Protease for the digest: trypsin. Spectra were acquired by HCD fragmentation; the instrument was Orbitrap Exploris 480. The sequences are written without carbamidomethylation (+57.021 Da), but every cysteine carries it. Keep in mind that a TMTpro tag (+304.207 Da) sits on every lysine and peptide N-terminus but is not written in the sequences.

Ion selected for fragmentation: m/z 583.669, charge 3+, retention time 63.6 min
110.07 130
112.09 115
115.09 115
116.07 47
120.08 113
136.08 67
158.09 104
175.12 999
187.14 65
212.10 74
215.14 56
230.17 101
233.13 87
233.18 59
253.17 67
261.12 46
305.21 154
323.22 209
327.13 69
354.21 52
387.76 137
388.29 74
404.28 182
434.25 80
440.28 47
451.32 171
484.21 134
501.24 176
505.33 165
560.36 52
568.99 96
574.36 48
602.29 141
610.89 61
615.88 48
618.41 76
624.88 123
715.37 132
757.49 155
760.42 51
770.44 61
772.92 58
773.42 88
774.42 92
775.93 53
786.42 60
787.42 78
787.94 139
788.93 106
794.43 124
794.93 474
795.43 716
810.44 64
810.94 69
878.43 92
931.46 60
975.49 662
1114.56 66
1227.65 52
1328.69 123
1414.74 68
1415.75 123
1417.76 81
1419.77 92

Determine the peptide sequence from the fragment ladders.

Converting the precursor at m/z 583.669 (3+) to neutral mass gives 1747.985 Da.

y series, C-terminal residue first, counted from water plus a proton (19.018):
y1 175.12: +156.10 = R
y ion 501.24: +326.12 = a mass that would fit Y + Y
y ion 602.29: +101.05 = T
y ion 715.37: +113.08 = L/I
y ion 878.43: +163.06 = Y
y ion 975.49: +97.06 = P
Last y ion to whole peptide (MH+): 773.50 = residues not identified by this step

b series, reading in from the N-terminus, initial value a proton (1.007):
b1 404.28: +403.27 = V with the terminal +304.21
b2 505.33: +101.05 = T
b3 618.41: +113.08 = L/I

Given the precursor mass, the b ion at 618.41 and the y ion at 975.49 break bonds that are 156.10 apart: R

Result: VTLRPYLT[326.12]R, incomplete where a mass is shown. I and L are not distinguished.

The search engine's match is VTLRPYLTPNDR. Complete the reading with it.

326.12 Da is PND, whose residues add up to 326.123.
Its calculated mass is 1747.991 Da, and the precursor gives 1747.985.

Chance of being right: 99%
Fragment annotation: y_1 175.12, y_8 975.49, b_1 404.28, y_4 501.24, b_2 505.33, b_4-NH3 757.49, cleaved tag 305.21, y_5 602.29, b_11²⁺ 787.94, b_4²⁺ 387.76, y_4-NH3 484.21, y_6 715.37, b_8²⁺ 624.88, y_11-NH3 1328.69, R-NH3 immonium 112.09, y_1-NH3 158.09, y_7 878.43, int(PY-CO) 233.13, b_3 618.41, int(PN) 212.10, int(PND) 327.13, Y immonium 136.08, y_9-NH3 1114.56, int(TL-CO) 187.14, int(TL) 215.14, y_10-NH3 1227.65, b_8-H2O²⁺ 615.88, b_7²⁺ 574.36, int(PY) 261.12